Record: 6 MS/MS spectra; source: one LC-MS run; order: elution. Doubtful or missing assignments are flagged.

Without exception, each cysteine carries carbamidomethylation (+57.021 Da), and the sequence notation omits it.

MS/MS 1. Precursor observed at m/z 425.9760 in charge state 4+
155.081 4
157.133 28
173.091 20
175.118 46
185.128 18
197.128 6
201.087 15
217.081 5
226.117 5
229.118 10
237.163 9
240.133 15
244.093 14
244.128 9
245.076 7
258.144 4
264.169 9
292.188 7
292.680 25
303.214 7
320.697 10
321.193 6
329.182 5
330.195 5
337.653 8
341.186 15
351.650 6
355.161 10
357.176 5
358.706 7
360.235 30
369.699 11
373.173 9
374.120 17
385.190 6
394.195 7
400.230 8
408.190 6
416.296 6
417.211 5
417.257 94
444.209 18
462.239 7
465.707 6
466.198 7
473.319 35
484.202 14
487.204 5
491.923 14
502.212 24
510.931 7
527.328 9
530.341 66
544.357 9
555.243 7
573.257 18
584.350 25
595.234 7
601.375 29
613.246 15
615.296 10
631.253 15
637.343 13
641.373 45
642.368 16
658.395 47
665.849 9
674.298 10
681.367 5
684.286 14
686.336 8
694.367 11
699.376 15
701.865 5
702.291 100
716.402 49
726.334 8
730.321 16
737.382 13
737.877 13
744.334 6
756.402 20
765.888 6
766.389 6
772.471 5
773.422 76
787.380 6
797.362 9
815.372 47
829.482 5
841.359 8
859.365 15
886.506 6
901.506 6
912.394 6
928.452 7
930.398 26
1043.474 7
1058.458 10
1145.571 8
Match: IAEKDEEIDQLK[GG]R
ID confidence: near certain, 99%
PTMs: a diglycine remnant of ubiquitin on K12; Monoisotopic mass: 1699.8741 Da; Backbone bonds with an ion: 9 of 12
Peak assignments: {"157.133": "a2", "175.118": "y1", "185.128": "b2", "321.193": "y4-NH3++", "329.182": "internal AEK", "355.161": "internal EKD-H2O", "357.176": "internal IDQ", "373.173": "internal EKD", "374.120": "internal DEE", "400.230": "y2-NH3", "408.190": "b7++", "417.257": "y2", "444.209": "internal AEKD", "487.204": "internal DEEI", "502.212": "internal EKDE", "530.341": "y3", "641.373": "y4-NH3", "658.395": "y4", "686.336": "b6", "694.367": "y10++", "756.402": "y5-NH3", "773.422": "y5", "787.380": "a7", "797.362": "b7-H2O", "815.372": "b7", "886.506": "y6", "928.452": "b8", "1043.474": "b9"}

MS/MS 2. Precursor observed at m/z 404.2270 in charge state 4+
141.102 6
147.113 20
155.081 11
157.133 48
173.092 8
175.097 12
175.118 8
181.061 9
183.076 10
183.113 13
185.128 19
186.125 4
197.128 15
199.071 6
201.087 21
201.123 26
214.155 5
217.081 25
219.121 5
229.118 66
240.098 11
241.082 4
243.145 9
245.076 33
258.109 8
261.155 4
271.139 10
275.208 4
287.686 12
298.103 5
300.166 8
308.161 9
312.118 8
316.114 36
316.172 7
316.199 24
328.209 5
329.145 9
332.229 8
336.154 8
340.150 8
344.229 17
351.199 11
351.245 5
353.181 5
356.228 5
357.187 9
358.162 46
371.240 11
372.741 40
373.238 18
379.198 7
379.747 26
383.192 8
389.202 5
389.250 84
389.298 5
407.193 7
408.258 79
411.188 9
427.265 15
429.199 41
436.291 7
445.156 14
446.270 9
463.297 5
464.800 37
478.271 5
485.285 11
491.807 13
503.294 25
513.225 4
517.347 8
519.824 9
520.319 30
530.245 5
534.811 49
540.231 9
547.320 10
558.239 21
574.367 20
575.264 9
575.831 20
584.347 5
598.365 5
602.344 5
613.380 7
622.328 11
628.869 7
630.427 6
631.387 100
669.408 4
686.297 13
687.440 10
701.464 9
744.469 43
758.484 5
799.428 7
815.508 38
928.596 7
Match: LDEAEQLALK[GG]GGKK
ID confidence: toss-up, 40%
Next best: LDEAEQLALKGGK[GG]K (long shot, 30%); LDEAEQIALKGGK[GG]K (long shot, 30%)
Peak assignments, assuming the first: {"147.113": "y1", "157.133": "internal LA-CO", "173.092": "internal EA-CO", "183.076": "internal EA-H2O", "185.128": "internal LA", "186.125": "internal GK", "201.087": "internal EA", "201.123": "a2", "217.081": "internal DE-CO", "229.118": "b2", "240.098": "internal EQ-H2O", "243.145": "internal GGK", "245.076": "internal DE", "258.109": "internal EQ", "275.208": "y2", "298.103": "internal DEA-H2O", "300.166": "internal K[GG]G", "316.114": "internal DEA", "316.199": "y5++", "329.145": "internal AEQ", "332.229": "y3", "340.150": "b3-H2O", "356.228": "internal LK[GG]", "357.187": "internal K[GG]GG", "358.162": "b3", "371.240": "y4-H2O", "372.741": "y6++", "389.250": "y4", "408.258": "y7++", "411.188": "b4-H2O", "427.265": "internal ALK[GG]", "429.199": "b4", "445.156": "internal DEAE", "464.800": "y8++", "485.285": "internal K[GG]GGK", "520.319": "y9-NH3++", "530.245": "a5", "540.231": "b5-H2O", "558.239": "b5", "584.347": "y10-H2O++", "628.869": "y11++", "631.387": "y5", "686.297": "b6", "744.469": "y6", "815.508": "y7", "928.596": "y8"}

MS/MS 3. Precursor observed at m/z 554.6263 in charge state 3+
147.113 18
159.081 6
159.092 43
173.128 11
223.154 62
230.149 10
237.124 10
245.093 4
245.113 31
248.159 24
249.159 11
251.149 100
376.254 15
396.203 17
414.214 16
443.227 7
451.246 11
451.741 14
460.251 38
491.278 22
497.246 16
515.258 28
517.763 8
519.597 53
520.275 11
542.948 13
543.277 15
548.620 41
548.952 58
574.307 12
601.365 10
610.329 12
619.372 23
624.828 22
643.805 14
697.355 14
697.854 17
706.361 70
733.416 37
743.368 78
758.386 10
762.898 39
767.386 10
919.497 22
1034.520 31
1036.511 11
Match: HLYTIDWNKDKTK
ID confidence: near certain, 99%
PTMs: none; Monoisotopic mass: 1660.8573 Da; Backbone bonds with an ion: 12 of 12; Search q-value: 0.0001
Peak assignments: {"147.113": "y1", "159.092": "immonium W", "223.154": "a2", "230.149": "y2-H2O", "248.159": "y2", "251.149": "b2", "376.254": "y3", "396.203": "b3-H2O", "414.214": "b3", "451.246": "y7-H2O++", "451.741": "y7-NH3++", "460.251": "y7++", "491.278": "y4", "497.246": "b4-H2O", "515.258": "b4", "517.763": "y8++", "548.620": "precursor-H2O+++", "548.952": "precursor-NH3+++", "574.307": "y9++", "601.365": "y5-H2O", "610.329": "b5-H2O", "619.372": "y5", "624.828": "y10++", "643.805": "b10++", "697.355": "y11-H2O++", "697.854": "y11-NH3++", "706.361": "y11++", "733.416": "y6", "743.368": "b6", "758.386": "b12++", "762.898": "y12++", "919.497": "y7", "1034.520": "y8"}

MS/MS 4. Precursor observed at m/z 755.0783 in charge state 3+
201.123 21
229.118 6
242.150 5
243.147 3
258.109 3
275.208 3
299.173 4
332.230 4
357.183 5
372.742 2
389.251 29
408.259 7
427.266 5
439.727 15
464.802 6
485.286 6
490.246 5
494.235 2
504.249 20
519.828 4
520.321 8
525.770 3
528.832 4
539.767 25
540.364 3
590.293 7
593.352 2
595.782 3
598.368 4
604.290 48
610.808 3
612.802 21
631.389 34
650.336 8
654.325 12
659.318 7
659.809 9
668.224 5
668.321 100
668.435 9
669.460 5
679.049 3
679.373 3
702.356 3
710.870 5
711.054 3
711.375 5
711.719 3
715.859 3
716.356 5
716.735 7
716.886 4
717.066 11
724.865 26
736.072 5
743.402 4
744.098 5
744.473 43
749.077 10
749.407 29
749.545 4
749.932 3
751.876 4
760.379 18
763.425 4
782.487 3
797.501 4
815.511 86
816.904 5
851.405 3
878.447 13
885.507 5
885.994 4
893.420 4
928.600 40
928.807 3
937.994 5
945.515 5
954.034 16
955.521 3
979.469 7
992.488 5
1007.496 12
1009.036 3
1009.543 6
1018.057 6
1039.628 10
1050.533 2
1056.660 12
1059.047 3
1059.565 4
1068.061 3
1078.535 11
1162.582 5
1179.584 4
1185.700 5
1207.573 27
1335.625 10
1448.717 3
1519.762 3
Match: DLQHRLDEAEQLALK[GG]GGKK
ID confidence: toss-up, 50%
Next best: DLQHRLDEAEQIALK[GG]GGKK (toss-up, 50%)
Peak assignments, assuming the first: {"201.123": "a2", "229.118": "b2", "242.150": "internal LQ", "243.147": "internal GGK", "258.109": "internal EQ", "275.208": "y2", "332.230": "y3", "357.183": "b3", "372.742": "y6++", "389.251": "y4", "408.259": "y7++", "427.266": "internal ALK[GG]", "439.727": "b7++", "464.802": "y8++", "485.286": "internal K[GG]GGK", "494.235": "b4", "504.249": "b8++", "520.321": "y9-NH3++", "528.832": "y9++", "539.767": "b9++", "593.352": "y10++", "595.782": "b10-NH3++", "604.290": "b10++", "631.389": "y5", "650.336": "b5", "659.318": "b11-H2O++", "659.809": "b11-NH3++", "668.321": "b11++", "715.859": "b12-H2O++", "716.356": "b12-NH3++", "716.735": "y18+++", "717.066": "y18+++ M+1", "724.865": "b12++", "744.473": "y6", "749.077": "precursor-H2O+++", "749.407": "precursor-NH3+++", "751.876": "b13-NH3++", "760.379": "b13++", "763.425": "b6", "815.511": "y7", "878.447": "b7", "885.507": "y15++", "928.600": "y8", "937.994": "b15++", "945.515": "y16-NH3++", "954.034": "y16++", "1007.496": "b8", "1009.543": "y17-NH3++", "1018.057": "y17++", "1039.628": "y9-NH3", "1050.533": "b18-NH3++", "1056.660": "y9", "1059.047": "b18++", "1078.535": "b9", "1179.584": "a10", "1185.700": "y10", "1207.573": "b10", "1335.625": "b11", "1448.717": "b12", "1519.762": "b13"}

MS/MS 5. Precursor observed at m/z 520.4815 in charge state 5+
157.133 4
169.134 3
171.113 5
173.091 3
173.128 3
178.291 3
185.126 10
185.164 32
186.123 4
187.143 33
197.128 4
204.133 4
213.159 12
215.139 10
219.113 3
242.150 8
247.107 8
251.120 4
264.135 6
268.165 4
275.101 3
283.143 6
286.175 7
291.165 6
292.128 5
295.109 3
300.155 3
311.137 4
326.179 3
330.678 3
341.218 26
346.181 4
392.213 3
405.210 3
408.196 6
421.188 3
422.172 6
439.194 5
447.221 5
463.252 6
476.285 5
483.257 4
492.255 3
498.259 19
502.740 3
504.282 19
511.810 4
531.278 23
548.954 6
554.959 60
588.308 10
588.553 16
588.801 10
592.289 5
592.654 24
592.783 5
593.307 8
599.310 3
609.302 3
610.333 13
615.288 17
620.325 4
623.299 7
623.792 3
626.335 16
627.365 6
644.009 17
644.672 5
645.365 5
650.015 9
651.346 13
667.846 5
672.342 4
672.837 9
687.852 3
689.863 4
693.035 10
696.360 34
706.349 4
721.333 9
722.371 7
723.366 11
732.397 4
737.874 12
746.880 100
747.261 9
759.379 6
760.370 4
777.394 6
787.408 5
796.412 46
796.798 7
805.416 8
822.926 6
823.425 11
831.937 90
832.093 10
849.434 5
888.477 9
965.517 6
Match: VIQYFATIAVTGDK[GG]KKEEATSGK
ID confidence: toss-up, 60%
Next best: VIQYFATIAVTGDKK[GG]KEEATSGK (long shot, 35%)
Peak assignments, assuming the first: {"157.133": "internal IA-CO", "171.113": "internal AV", "173.091": "internal AT", "185.126": "internal IA", "185.164": "a2", "186.123": "y2-H2O", "187.143": "internal TI-CO", "197.128": "internal TI-H2O", "204.133": "y2", "213.159": "b2", "215.139": "internal TI", "219.113": "internal FA", "242.150": "internal IQ", "264.135": "internal QY-CO", "268.165": "internal ATI-H2O", "283.143": "internal YF-CO", "286.175": "internal ATI", "291.165": "y3", "292.128": "internal QY", "311.137": "internal YF", "341.218": "b3", "392.213": "y4", "405.210": "internal IQY", "439.194": "internal QYF", "463.252": "y5", "476.285": "a4", "498.259": "y13+++", "504.282": "b4", "531.278": "y14+++", "554.959": "y15+++", "592.289": "y6", "592.654": "y16+++", "610.333": "y10++", "626.335": "y17+++", "650.015": "y18+++", "651.346": "b5", "667.846": "y11++", "687.852": "y12-NH3++", "696.360": "y12++", "721.333": "y7", "737.874": "y13-H2O++", "746.880": "y13++", "787.408": "y14-H2O++", "796.412": "y14++", "805.416": "b7-H2O", "822.926": "y15-H2O++", "823.425": "b7", "831.937": "y15++", "849.434": "y8", "888.477": "y16++", "965.517": "y18-H2O++"}

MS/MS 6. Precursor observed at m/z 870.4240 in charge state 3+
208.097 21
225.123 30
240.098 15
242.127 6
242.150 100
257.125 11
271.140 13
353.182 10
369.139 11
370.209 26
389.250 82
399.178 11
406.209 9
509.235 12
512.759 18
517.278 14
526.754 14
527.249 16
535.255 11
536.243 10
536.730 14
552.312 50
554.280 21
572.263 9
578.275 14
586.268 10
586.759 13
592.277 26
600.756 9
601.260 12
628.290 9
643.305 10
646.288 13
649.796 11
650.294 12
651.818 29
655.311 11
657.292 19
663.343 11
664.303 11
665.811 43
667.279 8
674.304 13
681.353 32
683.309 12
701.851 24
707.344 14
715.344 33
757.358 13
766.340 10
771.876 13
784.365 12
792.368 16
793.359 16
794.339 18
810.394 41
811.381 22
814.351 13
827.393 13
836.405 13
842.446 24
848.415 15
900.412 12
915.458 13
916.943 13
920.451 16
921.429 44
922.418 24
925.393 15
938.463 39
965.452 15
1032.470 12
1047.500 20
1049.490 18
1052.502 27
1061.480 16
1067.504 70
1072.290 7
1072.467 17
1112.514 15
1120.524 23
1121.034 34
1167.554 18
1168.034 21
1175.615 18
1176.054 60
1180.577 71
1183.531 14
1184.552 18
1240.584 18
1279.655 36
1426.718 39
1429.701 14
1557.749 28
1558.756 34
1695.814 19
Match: LQQFFNHHMFVLEQEEYK[GG]K
ID confidence: likely, 75%
Next best: LQQFFNHHMFVLEQEEYKK[GG] (long shot, 20%)
Peak assignments, assuming the first: {"225.123": "b2-NH3", "242.150": "b2", "257.125": "internal QQ", "353.182": "b3-NH3", "370.209": "b3", "389.250": "y2", "399.178": "internal FNH", "406.209": "internal YK[GG]", "517.278": "b4", "526.754": "b8++", "552.312": "y3", "592.277": "b9++", "657.292": "b10-NH3++", "663.343": "y4-H2O", "665.811": "b10++", "681.353": "y4", "715.344": "b11++", "771.876": "b12++", "793.359": "y5-NH3", "810.394": "y5", "827.393": "b13-H2O++", "836.405": "b13++", "915.458": "b7", "920.451": "y6-H2O", "921.429": "y6-NH3", "938.463": "y6", "1049.490": "y7-H2O", "1052.502": "b8", "1067.504": "y7", "1120.524": "y16++", "1121.034": "y16++ M+1", "1176.054": "y17-NH3++", "1180.577": "y8", "1183.531": "b9", "1184.552": "y17++", "1279.655": "y9", "1426.718": "y10", "1429.701": "b11", "1557.749": "y11", "1558.756": "y11 M+1"}

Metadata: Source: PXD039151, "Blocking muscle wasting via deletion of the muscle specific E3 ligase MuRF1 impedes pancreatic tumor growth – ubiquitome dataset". Sampled organism(s): Mus musculus. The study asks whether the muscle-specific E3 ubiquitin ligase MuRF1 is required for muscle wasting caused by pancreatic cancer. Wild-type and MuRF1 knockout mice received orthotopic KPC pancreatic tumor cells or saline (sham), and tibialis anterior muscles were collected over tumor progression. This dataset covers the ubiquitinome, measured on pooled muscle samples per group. Enzymatic digestion was performed using trypsin. The instrument was Orbitrap Fusion Lumos, and the fragmentation method was HCD.